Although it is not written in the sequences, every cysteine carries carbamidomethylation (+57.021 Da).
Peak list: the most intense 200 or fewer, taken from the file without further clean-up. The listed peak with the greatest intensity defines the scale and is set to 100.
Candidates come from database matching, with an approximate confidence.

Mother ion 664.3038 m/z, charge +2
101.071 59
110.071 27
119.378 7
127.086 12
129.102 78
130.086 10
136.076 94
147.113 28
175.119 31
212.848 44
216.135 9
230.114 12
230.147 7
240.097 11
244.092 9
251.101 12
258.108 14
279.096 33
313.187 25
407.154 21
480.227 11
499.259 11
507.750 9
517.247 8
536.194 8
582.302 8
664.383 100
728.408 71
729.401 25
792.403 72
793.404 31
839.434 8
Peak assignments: {"101.071": "immonium Q", "129.102": "y1-18", "130.086": "y1-17", "136.076": "immonium Y", "147.113": "y1", "230.147": "y2-64", "251.101": "a2", "279.096": "b2", "313.187": "int(PSK)", "407.154": "b3", "480.227": "y3", "536.194": "b4", "728.408": "y6-64", "792.403": "y6", "793.404": "y6 iso1"}
Peptide: YDQEPSKWM[Oxidation]K - 99%
Elemental formula: C59H86N14O19S | Precursor error: +1.2 ppm | Cleavages seen: 5 of 9 | Protein's organism: Dreissena polymorpha | Precursor neutral mass: 1326.593 Da | Residues the ladder does not order: Y1-D2, P5-K7, W8-M9

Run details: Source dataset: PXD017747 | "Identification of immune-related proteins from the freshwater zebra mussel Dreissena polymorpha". The analysed material came from Dreissena polymorpha. Enzyme: trypsin. For these measurements the instrument was Q Exactive HF.